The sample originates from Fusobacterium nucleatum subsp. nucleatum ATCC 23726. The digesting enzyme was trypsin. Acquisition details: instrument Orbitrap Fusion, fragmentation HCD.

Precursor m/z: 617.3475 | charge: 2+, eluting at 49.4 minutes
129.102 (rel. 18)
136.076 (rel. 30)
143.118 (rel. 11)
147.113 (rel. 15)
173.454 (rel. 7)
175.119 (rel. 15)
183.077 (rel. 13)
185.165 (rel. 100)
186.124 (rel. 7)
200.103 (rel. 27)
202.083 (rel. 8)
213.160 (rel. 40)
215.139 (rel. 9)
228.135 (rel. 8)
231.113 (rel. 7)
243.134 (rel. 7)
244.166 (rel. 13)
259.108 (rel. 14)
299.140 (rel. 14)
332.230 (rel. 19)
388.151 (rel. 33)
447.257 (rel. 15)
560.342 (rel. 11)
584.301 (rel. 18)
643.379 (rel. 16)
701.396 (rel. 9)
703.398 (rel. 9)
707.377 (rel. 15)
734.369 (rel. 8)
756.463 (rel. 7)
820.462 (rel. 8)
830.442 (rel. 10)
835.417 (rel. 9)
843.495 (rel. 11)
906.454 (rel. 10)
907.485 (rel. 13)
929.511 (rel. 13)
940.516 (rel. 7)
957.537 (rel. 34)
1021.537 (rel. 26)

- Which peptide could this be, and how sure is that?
  1. VINSIM(ox)LDGKK | 99%

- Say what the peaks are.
  a2 185.17; b2 213.16; y9-CH4SO 957.54; y9 1021.54; y3 332.23; y1-H2O 129.10; y6-CH4SO 643.38; y1 147.11; y6 707.38; y4 447.26; y8 907.49; y8-CH4SO 843.50; y5 560.34; y7 820.46; y7-CH4SO 756.46

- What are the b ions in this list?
  b2.

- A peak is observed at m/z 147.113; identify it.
  Peak at m/z 147.113, assigned y1: the last residue (K), charge 1+.